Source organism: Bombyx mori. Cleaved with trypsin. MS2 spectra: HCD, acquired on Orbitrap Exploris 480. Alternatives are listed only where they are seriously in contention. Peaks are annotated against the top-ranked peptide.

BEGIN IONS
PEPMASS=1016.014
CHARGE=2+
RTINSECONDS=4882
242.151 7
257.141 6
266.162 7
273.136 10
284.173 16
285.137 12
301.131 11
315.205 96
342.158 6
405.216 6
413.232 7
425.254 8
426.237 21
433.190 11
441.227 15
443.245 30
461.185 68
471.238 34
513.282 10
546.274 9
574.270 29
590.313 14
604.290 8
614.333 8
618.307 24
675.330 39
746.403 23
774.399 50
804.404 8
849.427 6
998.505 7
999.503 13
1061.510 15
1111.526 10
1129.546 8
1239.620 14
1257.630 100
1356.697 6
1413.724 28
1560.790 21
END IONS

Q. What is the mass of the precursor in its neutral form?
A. 2030.013 Da, calculated as (m/z − 1.00728) × 2.

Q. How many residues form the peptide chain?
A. 19 residues in total.

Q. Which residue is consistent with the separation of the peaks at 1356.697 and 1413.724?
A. The peaks are 57.027 apart, matching glycine (G) with residue mass 57.021.

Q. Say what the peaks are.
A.
| m/z | ion |
|---|---|
| 284.17 | y2 |
| 513.28 | y5 |
| 614.33 | y6 |
| 804.40 | y7 |
| 1061.51 | y10 |
| 1257.63 | y12 |
| 1356.70 | y13 |
| 1413.72 | y14 |
| 1560.79 | y15 |
| 849.43 | y16^2 |
| 471.24 | b4 |
| 618.31 | b5 |
| 675.33 | b6 |
| 774.40 | b7 |
| 266.16 | y2-H2O |
| 1239.62 | y12-H2O |
| 443.25 | a4 |
| 590.31 | a5 |
| 746.40 | a7 |
| 257.14 | internal HF-CO |
| 273.14 | internal YH-CO |
| 285.14 | internal HF |
| 301.13 | internal YH |
| 342.16 | internal HFG |
| 441.23 | internal HFGV |

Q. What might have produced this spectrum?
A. VAYHFGVPVGAEW(kyn)TGTAHK, 90%

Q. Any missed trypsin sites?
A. None present.

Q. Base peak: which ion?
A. That peak, m/z 1257.630, is y12: the last 12 residues (PVGAEWTGTAHK), charge 1+.

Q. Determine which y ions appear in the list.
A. y2, y5, y6, y7, y10, y12, y13, y14, y15 and y16.

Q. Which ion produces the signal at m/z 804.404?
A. Identity of m/z 804.404: y7 - the last 7 residues (WTGTAHK), charge 1+.